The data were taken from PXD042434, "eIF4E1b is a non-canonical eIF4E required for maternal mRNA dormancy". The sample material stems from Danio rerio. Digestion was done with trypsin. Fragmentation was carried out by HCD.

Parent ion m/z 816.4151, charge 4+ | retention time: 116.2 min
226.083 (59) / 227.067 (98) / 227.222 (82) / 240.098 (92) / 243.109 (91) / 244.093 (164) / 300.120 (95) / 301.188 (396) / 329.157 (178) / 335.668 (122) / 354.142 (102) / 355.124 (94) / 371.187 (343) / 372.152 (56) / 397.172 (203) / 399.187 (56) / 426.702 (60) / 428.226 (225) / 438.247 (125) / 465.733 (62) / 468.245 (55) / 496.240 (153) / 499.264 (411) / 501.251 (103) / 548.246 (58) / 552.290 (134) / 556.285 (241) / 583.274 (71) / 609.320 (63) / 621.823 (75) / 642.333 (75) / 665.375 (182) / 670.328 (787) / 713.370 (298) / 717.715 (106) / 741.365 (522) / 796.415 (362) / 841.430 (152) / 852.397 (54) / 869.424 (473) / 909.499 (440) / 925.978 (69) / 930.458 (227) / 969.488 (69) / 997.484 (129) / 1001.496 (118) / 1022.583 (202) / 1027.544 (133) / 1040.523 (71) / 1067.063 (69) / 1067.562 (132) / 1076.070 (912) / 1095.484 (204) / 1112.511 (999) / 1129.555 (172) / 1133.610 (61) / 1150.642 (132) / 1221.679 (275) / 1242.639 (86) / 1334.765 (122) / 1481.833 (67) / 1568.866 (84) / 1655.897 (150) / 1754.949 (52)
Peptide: RGDVAGNAQQDPPSDVSSFIAQIIMLNHPGK (confidence 99%)
Mods: none; Elemental formula: C140H224N42O46S; Calculated mass: 3261.6201 Da; Error: +3.4 ppm; Intensity explained: 86%; Backbone bonds with an ion: 23 of 30; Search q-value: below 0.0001; Organism: Danio rerio; Measured neutral mass: 3261.631 Da; Order taken from the database: R1-D3, P13-V16, P29-K31
Assignments: 243.109: int AGN | 244.093: int QD | 300.120: int PSD | 301.188: y3 | 329.157: b3 | 335.668: b7^2 | 371.187: b8^2 | 372.152: int QQD | 397.172: int DPPS | 399.187: int PSDV | 426.702: b9-NH3^2 | 428.226: b4 | 438.247: y4 | 496.240: int PPSDV | 499.264: b5 | 548.246: b11-NH3^2 | 552.290: y5 | 556.285: b6 | 583.274: int PPSDVS | 642.333: a7 | 665.375: y6 | 670.328: b7 | 713.370: a8 | 717.715: y20^3 | 741.365: b8 | 796.415: y7 | 841.430: y23^3 | 852.397: b9-NH3 | 869.424: b9 | 909.499: y8 | 969.488: a10 | 997.484: b10 | 1022.583: y9 | 1027.544: y19^2 | 1067.063: y20-H2O^2 | 1067.562: y20-NH3^2 | 1076.070: y20^2 | 1095.484: b11-NH3 | 1112.511: b11 | 1133.610: y10-NH3 | 1150.642: y10 | 1221.679: y11 | 1334.765: y12 | 1481.833: y13 | 1568.866: y14 | 1655.897: y15